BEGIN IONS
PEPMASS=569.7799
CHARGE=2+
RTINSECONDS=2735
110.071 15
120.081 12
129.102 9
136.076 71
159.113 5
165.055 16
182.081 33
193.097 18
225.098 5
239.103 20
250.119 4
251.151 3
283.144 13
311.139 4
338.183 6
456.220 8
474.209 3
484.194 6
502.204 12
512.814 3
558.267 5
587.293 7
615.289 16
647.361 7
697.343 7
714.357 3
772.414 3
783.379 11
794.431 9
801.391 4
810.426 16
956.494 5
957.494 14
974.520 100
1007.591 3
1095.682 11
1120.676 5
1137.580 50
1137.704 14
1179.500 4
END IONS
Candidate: NYSHLVSVGY
P(correct): 0.99
Modifications: none | Elemental formula: C52H75N13O16 | Calculated mass: 1137.5455 Da | Precursor error: -0.2 ppm | Precursor neutral mass: 1137.545 Da | Order taken from the database: N1-H4
Fragment ions: immonium H = 110.071; immonium Y = 136.076; y1 = 182.081; y2 = 239.103; a2 = 250.119; int. SHL = 338.183; a4 = 474.209; b4-H2O = 484.194; b4 = 502.204; a5 = 587.293; b5 = 615.289; b6 = 714.357; b7-H2O = 783.379; b7 = 801.391

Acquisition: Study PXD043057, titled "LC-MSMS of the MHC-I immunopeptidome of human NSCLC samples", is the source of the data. Source organism: Homo sapiens. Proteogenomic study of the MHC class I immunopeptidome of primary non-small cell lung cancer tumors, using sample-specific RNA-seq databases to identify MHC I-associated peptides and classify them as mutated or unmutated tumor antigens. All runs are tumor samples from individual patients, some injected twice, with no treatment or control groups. The experiment did not involve protease digestion of the sample. Acquired on orbitrap.